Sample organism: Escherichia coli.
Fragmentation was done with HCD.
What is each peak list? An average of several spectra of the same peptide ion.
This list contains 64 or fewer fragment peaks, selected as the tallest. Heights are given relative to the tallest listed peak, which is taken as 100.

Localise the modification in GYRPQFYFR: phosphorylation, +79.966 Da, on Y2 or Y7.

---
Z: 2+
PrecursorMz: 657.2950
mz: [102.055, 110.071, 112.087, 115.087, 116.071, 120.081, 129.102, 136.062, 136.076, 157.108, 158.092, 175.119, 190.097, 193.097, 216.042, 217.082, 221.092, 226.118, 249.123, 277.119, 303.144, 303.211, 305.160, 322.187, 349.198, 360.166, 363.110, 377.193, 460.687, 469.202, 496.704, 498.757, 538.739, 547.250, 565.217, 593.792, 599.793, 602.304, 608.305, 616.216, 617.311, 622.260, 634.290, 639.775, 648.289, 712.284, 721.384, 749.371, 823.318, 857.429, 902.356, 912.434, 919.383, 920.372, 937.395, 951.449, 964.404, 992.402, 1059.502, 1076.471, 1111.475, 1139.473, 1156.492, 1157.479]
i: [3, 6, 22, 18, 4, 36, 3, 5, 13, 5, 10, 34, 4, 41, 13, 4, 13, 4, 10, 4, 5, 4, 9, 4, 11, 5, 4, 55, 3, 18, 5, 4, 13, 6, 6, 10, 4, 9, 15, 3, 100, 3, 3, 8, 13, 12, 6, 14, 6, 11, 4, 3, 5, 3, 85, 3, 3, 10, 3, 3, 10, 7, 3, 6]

Modification at Y7 explains b3 at 377.193, y6^2+ at 469.202 and y6 at 937.395; modification at Y2 does not. Answer: Y7 (GYRPQFY(ph)FR).

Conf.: 99%
Fragment annotation:
mz,ion
175.119,y1
322.187,y2
565.217,y3
712.284,y4
937.395,y6
469.202,y6^2+
547.250,y7^2+
221.092,b2
377.193,b3
602.304,b5
749.371,b6
992.402,b7
496.704,b7^2+
1139.473,b8
157.108,y1-H2O
158.092,y1-NH3
305.160,y2-NH3
823.318,y5-NH3
920.372,y6-NH3
460.687,y6-NH3^2+
1076.471,y7-NH3
538.739,y7-NH3^2+
360.166,b3-NH3
193.097,a2
349.198,a3
721.384,a6
964.404,a7
1111.475,a8
608.305,precursor-H3PO4^2+
648.289,precursor-H2O^2+
226.118,int. PQ
616.216,int. PQFY(ph)
112.087,imm(R-NH3)
120.081,imm(F)
136.076,imm(Y)
216.042,imm(Y(ph))